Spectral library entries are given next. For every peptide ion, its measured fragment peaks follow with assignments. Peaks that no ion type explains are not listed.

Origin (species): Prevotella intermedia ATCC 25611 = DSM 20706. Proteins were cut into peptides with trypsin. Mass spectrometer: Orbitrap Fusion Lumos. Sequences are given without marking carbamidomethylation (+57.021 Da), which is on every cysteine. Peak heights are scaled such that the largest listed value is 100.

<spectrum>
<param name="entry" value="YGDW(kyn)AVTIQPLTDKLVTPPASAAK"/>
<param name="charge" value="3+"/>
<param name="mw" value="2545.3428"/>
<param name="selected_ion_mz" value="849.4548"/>
<mass_to_charge>129.102 136.075 147.112 187.144 201.123 215.139 218.150 221.092 242.150 262.118 272.160 289.187 306.108 336.119 343.197 361.187 363.130 376.219 377.145 427.218 434.167 495.256 526.193 544.309 555.314 579.219 597.230 623.352 641.361 668.397 696.299 742.409 745.932 754.937 809.961 810.457 818.967 841.477 875.508 926.032 954.560 975.567 1011.084 1011.586 1082.656 1197.681 1298.729 1508.865 1619.901</mass_to_charge>
<rel_int>9 43 6 10 6 10 7 15 8 5 6 5 13 26 11 5 9 9 7 9 10 6 11 9 14 10 11 7 100 9 6 44 4 42 19 32 6 27 9 31 21 27 12 16 11 9 10 38 5</rel_int>
<label>"y1-H2O" "imm Y" "y1" "TI-CO internal" "y2-NH3" "TI internal" "y2" "b2" "IQ internal" "W(kyn)A internal" "y3-NH3" "y3" "DW(kyn) internal" "b3" "TIQ internal" "W(kyn)AV internal" "GDW(kyn) internal" "y4" "DW(kyn)A internal" "PLTD internal" "GDW(kyn)A internal" "PPASAA internal" "b4" "y6" "PLTDK internal" "b5-H2O" "b5" "y7-H2O" "y7" "PLTDKL internal" "b6" "y8" "y15-H2O^2" "y15^2" "y16-H2O^2" "y16-NH3^2" "y16^2" "y9" "y17^2" "y18^2" "y10" "y19^2" "y20^2" "y20^2 M+1" "y11" "y12" "y13" "y15" "y16-NH3"</label>
</spectrum>
P(correct): 90%

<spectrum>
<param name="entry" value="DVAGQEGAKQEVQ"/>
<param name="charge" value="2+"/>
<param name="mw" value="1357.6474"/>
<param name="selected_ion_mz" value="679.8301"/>
<mass_to_charge>101.071 102.055 129.066 130.049 147.076 186.087 187.107 200.139 215.102 229.118 246.144 257.124 258.108 286.139 343.161 357.177 386.166 485.272 499.748 613.332 631.341 728.324 742.373 759.399 856.413 870.435 888.442 984.474 998.488 1073.521 1096.489 1113.516 1144.555 1195.554 1212.585</mass_to_charge>
<rel_int>9 7 6 34 100 7 65 11 67 6 29 17 13 23 8 7 10 8 8 14 14 5 18 31 7 13 19 19 21 28 7 35 15 5 16</rel_int>
<label>"imm Q" "imm E" "y1-H2O" "y1-NH3" "y1" "GQ internal" "a2" "AK internal" "b2" "y2-NH3" "y2" "AGQ internal" "QE internal" "b3" "b4" "y3-H2O" "AGQE internal" "KQEV internal" "y9-H2O^2" "y5-H2O" "y5" "b8" "y7-NH3" "y7" "b9" "y8-H2O" "y8" "b10" "y9-H2O" "y10" "b11-NH3" "b11" "y11" "b12-NH3" "b12"</label>
</spectrum>
P(correct): 99%

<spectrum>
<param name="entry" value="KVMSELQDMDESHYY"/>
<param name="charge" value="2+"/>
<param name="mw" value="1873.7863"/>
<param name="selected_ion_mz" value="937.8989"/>
<mass_to_charge>110.071 136.076 200.175 210.160 225.098 228.171 243.134 301.129 345.145 359.211 461.208 482.204 569.237 575.285 688.372 765.831 766.334 813.307 944.341 1059.371 1177.515 1187.426 1375.582 1376.595 1393.595 1516.589 1530.645 1647.625</mass_to_charge>
<rel_int>100 22 11 18 16 23 10 15 23 11 18 47 14 20 18 19 28 14 26 32 14 19 19 22 49 27 14 35</rel_int>
<label>"imm H" "imm Y" "a2" "b2-H2O" "SH internal" "b2" "EL internal" "HY internal" "y2" "b3" "MSEL internal" "y3" "y4" "b5" "b6" "b13^2" "b13^2 M+1" "y6" "y7" "y8" "b10" "y9" "b12-H2O" "b12-H2O M+1" "b12" "y12" "b13" "y13"</label>
</spectrum>
P(correct): 99%

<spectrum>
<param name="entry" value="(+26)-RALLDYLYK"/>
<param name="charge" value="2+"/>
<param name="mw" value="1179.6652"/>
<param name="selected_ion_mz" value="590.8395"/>
<mass_to_charge>86.096 129.102 130.086 136.075 147.113 183.124 277.155 292.166 310.176 423.260 582.327 586.323 595.356 758.419 814.439 843.509 871.503 998.548 1006.572 1034.568</mass_to_charge>
<rel_int>18 26 21 72 57 4 4 7 60 6 5 22 74 66 5 38 100 4 25 35</rel_int>
<label>"imm L/I" "y1-H2O" "y1-NH3" "imm Y" "y1" "b1" "YL internal" "y2-H2O" "y2" "y3" "prec-NH3^2" "y4" "b5" "b6" "y6" "a7" "b7" "y8" "a8" "b8"</label>
</spectrum>
P(correct): 85%